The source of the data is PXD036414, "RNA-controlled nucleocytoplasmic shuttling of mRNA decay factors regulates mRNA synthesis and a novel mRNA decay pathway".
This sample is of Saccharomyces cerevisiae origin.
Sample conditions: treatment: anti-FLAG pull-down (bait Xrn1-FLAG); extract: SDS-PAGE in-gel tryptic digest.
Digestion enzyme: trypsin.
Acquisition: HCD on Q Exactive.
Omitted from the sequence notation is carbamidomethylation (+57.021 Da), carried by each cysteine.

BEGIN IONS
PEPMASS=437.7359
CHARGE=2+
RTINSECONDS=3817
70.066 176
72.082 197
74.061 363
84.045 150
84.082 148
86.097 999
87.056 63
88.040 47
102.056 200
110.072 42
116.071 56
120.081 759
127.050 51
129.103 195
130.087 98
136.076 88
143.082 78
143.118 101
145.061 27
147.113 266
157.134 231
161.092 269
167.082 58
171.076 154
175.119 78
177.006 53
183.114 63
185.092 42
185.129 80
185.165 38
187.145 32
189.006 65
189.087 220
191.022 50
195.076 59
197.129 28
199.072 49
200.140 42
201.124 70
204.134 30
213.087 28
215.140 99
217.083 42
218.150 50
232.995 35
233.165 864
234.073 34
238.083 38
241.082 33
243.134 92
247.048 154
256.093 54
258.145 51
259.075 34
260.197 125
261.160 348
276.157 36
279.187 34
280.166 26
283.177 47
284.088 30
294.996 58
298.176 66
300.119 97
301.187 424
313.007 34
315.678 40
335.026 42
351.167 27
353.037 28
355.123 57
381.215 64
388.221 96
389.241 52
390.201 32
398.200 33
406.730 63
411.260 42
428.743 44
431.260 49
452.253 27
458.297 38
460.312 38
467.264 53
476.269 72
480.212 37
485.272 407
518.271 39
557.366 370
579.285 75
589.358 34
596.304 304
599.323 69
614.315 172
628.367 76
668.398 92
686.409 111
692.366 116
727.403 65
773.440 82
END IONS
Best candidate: FLEPSPGK (high)
Monoisotopic mass: 873.4596 Da | Organism: Saccharomyces cerevisiae | Observed mass: 873.457 Da | Residues whose order the peaks leave open: none
Peak annotations: imm(P) (70.066) | imm(E-H2O) (84.045) | imm(K-NH3) (84.082) | imm(L/I) (86.097) | imm(E) (102.056) | imm(F) (120.081) | y1-H2O (129.103) | y1-NH3 (130.087) | y1 (147.113) | int PS-H2O (167.082) | int PS (185.092) | y2 (204.134) | int LE-CO (215.140) | a2 (233.165) | int LE (243.134) | b2 (261.160) | y3-H2O (283.177) | y3 (301.187) | y4 (388.221) | b3 (390.201) | y5-H2O (467.264) | y5 (485.272) | y6-H2O (596.304) | y6 (614.315) | y7 (727.403)
Probable co-eluting peptide: TSEPSIIK, 2+, precursor 437.75. Ions: b2 (189.087) | y2 (260.197) | y4 (460.312) | y5 (557.366) | y6 (686.409) | y7 (773.440)